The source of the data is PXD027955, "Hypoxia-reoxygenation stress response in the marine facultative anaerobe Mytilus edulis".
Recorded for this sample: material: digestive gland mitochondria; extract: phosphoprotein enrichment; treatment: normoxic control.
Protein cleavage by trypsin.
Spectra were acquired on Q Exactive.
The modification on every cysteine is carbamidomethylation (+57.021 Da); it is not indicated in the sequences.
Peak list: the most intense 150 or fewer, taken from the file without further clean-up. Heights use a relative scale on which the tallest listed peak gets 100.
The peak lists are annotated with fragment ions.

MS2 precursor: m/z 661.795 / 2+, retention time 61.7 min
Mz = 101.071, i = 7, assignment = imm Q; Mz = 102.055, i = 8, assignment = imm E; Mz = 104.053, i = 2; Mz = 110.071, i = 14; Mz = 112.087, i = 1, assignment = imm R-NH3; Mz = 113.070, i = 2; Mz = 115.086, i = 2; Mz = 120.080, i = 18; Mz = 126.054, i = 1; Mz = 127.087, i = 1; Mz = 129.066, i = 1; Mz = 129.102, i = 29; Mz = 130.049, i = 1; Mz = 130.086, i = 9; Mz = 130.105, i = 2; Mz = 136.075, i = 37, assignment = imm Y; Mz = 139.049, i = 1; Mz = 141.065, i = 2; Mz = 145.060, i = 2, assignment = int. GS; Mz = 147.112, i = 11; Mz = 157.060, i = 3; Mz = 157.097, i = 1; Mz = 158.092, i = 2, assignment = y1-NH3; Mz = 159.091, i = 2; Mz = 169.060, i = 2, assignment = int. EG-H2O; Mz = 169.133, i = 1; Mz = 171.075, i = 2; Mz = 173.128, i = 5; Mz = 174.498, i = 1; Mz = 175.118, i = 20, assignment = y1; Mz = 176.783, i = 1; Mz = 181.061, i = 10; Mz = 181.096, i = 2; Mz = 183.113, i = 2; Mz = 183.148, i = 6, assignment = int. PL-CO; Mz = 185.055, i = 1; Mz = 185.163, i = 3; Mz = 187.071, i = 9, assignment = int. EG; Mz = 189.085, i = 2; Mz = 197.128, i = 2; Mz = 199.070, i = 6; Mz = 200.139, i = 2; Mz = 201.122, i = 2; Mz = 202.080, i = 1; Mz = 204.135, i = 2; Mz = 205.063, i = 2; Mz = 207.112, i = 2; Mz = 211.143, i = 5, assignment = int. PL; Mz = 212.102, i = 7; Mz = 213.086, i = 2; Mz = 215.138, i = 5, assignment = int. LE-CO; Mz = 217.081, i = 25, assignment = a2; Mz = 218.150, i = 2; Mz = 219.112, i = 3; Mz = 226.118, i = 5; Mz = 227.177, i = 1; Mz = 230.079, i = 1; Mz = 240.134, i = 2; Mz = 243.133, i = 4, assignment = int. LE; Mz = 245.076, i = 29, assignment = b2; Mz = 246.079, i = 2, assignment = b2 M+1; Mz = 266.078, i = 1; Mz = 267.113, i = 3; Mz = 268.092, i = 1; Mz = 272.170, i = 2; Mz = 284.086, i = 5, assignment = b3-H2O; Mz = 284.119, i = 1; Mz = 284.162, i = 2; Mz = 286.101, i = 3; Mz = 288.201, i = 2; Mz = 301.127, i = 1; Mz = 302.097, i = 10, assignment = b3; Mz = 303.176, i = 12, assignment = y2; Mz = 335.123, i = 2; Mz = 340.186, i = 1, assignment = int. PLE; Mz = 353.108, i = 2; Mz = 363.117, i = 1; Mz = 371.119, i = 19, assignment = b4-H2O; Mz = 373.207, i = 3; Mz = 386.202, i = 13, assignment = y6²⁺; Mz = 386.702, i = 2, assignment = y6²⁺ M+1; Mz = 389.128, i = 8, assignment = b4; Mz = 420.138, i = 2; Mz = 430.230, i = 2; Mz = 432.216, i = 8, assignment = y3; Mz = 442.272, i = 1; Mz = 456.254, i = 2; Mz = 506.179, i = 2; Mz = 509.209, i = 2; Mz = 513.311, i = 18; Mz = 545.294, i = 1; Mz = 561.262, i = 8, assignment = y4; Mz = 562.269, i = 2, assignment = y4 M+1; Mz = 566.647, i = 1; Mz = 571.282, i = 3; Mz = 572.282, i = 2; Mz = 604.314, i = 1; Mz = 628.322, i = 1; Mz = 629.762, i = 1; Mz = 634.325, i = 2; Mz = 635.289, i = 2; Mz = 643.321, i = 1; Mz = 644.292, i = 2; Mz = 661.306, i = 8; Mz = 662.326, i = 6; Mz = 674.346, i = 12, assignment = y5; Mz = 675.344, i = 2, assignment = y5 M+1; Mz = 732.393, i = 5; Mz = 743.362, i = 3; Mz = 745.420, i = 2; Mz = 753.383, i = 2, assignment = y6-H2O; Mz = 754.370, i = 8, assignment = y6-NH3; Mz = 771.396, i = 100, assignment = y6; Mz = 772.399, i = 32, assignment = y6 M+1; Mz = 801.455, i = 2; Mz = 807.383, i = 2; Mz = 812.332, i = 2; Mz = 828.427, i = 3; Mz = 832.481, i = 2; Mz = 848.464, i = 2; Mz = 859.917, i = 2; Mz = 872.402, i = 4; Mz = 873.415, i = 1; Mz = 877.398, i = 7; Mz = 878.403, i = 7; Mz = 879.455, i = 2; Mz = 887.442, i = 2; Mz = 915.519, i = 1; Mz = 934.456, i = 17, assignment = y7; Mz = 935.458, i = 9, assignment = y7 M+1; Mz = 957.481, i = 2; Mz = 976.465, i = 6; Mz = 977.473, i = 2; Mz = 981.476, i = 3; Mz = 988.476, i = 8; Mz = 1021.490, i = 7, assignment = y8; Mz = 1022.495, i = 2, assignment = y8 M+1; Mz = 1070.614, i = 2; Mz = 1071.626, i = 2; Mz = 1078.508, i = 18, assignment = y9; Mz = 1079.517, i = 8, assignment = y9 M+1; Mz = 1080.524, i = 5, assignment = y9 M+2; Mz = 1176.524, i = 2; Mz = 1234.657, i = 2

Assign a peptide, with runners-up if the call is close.
1. DEGSYPLEEQR - confident, 99%

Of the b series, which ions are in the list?
b2, b3 and b4.

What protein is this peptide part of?
Syndecan (MEDL_66476, A0A8S3VA31), residues 214 to 224.

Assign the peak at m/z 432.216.
The identity of the m/z 432.216 peak is y3: the last 3 residues (EQR), charge 1+.

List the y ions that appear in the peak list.
y1, y2, y3, y4, y5, y6, y7, y8 and y9.